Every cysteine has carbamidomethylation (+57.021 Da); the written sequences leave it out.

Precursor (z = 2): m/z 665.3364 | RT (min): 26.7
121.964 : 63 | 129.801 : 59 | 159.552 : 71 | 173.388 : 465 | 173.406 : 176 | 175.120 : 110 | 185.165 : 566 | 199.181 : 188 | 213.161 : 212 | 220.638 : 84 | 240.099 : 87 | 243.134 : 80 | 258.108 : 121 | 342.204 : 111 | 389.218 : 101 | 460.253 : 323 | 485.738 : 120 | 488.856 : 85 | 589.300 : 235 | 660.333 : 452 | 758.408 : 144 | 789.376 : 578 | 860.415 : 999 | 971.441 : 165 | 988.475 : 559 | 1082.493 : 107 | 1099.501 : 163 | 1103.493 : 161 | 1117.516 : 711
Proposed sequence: VLEQAEAEGLDR
How sure: 99%
Could also be: none found
Elemental formula: C55H92N16O22; Matched intensity: 77%; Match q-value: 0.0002; Observed mass: 1328.658 Da
Explained peaks:
175.120,y1
185.165,a2
213.161,b2
240.099,int EQ-H2O
243.134,int LE
258.108,int EQ
342.204,b3
460.253,y4
485.738,y9-H2O^2
589.300,y5
660.333,y6
789.376,y7
860.415,y8
971.441,y9-NH3
988.475,y9
1099.501,y10-H2O
1117.516,y10

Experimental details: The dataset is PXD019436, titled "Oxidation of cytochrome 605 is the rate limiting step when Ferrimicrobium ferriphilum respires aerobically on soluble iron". The sample material stems from Ferrimicrobium acidiphilum DSM 19497. The sample: run type: fraction series; strain: DSM 19497; material: cells; fraction: basic reverse phase fraction 03. Digestion was done with trypsin. Note that the data were acquired on Orbitrap Fusion with HCD fragmentation.